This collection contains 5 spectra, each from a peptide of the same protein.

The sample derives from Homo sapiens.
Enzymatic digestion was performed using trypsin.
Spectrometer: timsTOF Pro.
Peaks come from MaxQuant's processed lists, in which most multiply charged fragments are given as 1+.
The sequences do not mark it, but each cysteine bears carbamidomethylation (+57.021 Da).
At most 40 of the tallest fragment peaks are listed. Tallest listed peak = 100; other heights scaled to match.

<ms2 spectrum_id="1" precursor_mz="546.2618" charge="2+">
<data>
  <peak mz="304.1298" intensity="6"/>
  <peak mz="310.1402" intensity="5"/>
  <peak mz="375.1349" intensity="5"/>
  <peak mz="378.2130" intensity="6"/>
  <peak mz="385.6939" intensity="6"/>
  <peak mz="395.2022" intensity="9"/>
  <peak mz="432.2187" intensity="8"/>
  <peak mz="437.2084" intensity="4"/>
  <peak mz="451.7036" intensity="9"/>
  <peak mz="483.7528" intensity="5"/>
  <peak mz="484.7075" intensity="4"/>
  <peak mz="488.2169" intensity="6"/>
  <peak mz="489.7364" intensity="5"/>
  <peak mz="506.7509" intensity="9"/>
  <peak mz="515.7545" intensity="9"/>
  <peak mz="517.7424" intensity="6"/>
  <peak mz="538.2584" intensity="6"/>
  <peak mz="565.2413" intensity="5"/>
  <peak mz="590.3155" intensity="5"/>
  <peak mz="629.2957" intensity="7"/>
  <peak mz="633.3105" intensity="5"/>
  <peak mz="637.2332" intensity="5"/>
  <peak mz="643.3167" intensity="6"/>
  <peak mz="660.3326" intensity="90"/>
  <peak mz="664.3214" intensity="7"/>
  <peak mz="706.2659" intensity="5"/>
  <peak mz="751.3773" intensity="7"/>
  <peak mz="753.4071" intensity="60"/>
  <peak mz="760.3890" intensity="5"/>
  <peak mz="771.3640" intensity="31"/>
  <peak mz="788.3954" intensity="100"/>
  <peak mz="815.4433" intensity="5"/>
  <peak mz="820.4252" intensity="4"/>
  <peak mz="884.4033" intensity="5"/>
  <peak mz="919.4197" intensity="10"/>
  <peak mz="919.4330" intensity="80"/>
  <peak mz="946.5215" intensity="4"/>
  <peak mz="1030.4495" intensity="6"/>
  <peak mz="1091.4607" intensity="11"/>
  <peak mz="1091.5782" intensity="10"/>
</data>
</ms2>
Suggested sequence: ATMQDLEQR - confident, 99%
Annotation: 304.1298 b3; 375.1349 internal-MQD; 385.6939 y6-H2O 2+; 432.2187 y3; 451.7036 y7-NH3 2+; 488.2169 internal-MQDL; 643.3167 y5-NH3; 660.3326 y5; 771.3640 y6-NH3; 788.3954 y6; 919.4330 y7

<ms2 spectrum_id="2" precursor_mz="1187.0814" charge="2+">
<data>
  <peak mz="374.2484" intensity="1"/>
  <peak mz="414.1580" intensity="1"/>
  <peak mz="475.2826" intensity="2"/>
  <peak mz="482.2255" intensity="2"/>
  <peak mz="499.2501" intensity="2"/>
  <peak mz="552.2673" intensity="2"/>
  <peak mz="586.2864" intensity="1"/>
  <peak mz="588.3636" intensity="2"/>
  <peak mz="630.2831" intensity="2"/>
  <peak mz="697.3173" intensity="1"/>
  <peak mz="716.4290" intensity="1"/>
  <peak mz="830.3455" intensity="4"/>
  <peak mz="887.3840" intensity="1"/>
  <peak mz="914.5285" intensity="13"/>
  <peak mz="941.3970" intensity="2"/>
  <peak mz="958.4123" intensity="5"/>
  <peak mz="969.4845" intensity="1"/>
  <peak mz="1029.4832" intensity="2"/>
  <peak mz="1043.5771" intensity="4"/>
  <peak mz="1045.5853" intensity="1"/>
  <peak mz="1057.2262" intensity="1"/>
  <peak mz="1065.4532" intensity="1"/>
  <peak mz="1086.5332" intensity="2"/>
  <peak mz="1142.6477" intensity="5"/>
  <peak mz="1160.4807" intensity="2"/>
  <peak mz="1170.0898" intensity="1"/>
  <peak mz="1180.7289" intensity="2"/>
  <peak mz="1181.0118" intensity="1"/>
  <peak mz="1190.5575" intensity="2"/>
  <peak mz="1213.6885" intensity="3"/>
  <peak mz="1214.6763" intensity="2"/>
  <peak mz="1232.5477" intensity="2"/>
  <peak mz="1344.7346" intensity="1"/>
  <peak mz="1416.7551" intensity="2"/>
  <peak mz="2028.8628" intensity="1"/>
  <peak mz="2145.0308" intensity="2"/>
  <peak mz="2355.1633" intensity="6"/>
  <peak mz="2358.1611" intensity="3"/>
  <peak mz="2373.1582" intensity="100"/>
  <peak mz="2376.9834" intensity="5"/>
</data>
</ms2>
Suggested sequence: QAEGLSEDGAAMAVEPTQIQLSK - confident, 99%
Annotation: 475.2826 y4; 482.2255 b5-NH3; 499.2501 b5; 586.2864 b6; 588.3636 y5; 697.3173 b7-H2O; 716.4290 y6; 830.3455 b8; 887.3840 b9; 914.5285 y8; 941.3970 b10-NH3; 958.4123 b10; 1043.5771 y9; 1142.6477 y10; 1160.4807 b12; 1213.6885 y11; 1344.7346 y12; 2373.1582 p

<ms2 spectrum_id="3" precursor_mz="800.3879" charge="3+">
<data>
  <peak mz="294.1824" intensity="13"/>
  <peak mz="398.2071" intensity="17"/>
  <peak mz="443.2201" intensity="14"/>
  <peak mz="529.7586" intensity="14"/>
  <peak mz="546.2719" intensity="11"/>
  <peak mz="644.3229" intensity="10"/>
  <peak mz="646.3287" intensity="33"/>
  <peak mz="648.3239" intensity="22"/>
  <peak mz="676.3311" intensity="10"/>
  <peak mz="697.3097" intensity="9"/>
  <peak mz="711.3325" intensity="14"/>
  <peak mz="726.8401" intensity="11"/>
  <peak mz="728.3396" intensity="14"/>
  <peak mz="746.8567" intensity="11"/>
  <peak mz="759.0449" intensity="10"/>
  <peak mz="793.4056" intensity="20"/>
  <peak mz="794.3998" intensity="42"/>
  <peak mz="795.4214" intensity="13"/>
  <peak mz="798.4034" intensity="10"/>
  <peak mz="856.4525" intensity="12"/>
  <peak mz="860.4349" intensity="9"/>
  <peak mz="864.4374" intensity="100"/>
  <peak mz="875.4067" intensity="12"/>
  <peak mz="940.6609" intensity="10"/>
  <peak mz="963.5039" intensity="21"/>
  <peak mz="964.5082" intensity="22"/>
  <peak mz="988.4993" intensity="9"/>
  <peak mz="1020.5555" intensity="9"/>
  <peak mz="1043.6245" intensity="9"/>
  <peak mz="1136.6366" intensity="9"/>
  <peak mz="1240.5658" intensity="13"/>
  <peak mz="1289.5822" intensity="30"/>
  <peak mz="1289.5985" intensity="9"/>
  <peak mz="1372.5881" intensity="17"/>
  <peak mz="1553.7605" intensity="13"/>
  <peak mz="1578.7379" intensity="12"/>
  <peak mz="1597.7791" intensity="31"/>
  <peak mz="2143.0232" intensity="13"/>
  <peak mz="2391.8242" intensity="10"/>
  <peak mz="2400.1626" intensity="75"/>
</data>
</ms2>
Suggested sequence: EKGQGPMFLDADFVAFTNHFK - confident, 99%
Annotation: 294.1824 y2; 443.2201 b4; 646.3287 y5; 728.3396 b7; 793.4056 y6; 864.4374 y7; 875.4067 b8; 963.5039 y8; 964.5082 y8 M+1; 988.4993 b9; 1289.5822 b12

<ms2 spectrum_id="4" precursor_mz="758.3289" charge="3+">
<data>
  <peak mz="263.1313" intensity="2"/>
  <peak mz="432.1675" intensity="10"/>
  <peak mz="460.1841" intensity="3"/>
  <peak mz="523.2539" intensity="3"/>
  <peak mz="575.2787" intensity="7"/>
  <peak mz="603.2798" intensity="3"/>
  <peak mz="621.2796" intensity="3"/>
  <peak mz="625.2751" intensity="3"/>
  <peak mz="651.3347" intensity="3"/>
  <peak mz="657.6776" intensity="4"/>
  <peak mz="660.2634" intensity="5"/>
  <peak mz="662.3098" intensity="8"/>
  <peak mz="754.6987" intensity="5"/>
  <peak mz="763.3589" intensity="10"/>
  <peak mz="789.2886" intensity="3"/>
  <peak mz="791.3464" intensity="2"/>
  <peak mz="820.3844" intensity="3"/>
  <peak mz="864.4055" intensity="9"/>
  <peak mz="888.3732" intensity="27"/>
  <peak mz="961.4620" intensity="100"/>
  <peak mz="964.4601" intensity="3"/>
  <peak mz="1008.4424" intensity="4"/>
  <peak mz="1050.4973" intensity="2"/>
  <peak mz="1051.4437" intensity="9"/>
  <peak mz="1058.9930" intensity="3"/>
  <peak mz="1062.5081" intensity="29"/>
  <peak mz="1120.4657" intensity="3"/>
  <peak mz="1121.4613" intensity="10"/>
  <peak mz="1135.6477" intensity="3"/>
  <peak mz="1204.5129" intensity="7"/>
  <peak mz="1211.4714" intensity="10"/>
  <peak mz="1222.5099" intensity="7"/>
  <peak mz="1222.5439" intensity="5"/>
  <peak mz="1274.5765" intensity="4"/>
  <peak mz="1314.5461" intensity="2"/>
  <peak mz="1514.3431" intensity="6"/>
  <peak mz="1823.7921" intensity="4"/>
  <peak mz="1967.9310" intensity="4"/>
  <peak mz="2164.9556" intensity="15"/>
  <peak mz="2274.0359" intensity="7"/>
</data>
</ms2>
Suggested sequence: MHYPMVEYCTPTTSGEDVR - confident, 99%
Annotation: 432.1675 b3; 460.1841 internal-CTPT; 575.2787 y5; 660.2634 b5; 662.3098 y6; 763.3589 y7; 864.4055 y8; 888.3732 b7; 961.4620 y9; 1051.4437 b8; 1062.5081 y10; 1204.5129 y11-H2O; 1211.4714 b9; 1222.5439 y11; 1823.7921 y16-H2O

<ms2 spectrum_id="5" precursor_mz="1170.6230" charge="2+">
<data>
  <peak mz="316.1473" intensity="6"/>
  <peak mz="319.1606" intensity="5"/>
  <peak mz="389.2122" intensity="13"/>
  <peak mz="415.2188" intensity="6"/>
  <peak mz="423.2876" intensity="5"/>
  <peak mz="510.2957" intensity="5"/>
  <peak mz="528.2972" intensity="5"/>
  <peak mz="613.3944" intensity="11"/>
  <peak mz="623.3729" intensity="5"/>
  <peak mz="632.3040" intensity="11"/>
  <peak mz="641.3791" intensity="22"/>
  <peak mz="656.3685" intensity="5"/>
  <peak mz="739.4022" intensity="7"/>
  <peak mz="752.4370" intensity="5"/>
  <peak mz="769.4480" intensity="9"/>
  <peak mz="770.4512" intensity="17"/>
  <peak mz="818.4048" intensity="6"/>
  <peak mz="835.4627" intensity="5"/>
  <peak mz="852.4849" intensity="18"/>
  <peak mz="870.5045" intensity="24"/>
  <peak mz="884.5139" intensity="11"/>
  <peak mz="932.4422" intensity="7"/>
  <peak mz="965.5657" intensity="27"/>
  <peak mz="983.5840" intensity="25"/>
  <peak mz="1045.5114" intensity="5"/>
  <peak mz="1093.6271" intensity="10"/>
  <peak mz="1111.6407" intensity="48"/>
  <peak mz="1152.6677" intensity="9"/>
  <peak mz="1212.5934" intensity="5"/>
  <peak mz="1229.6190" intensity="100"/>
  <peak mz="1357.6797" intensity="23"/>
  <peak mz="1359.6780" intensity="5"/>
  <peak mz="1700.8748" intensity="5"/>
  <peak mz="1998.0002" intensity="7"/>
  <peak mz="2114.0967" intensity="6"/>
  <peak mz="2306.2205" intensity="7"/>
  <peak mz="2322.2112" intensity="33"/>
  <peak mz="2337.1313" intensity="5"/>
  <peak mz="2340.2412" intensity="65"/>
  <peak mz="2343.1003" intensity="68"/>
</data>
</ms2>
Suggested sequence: LLVSDIQTIQPSLNSVNEGGQK - confident, 99%
Annotation: 389.2122 y4; 415.2188 internal-LVSD; 510.2957 b5-H2O; 528.2972 b5; 613.3944 a6; 623.3729 b6-H2O; 632.3040 y6; 641.3791 b6; 752.4370 b7-NH3; 769.4480 b7; 818.4048 y8; 852.4849 b8-H2O; 870.5045 b8; 932.4422 y9; 965.5657 b9-H2O; 983.5840 b9; 1045.5114 y10; 1093.6271 b10-H2O; 1111.6407 b10; 1212.5934 y12-NH3; 1229.6190 y12; 1357.6797 y13; 1998.0002 y19-NH3; 2114.0967 y20; 2340.2412 p

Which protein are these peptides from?
Dystrophin (DMD, P11532).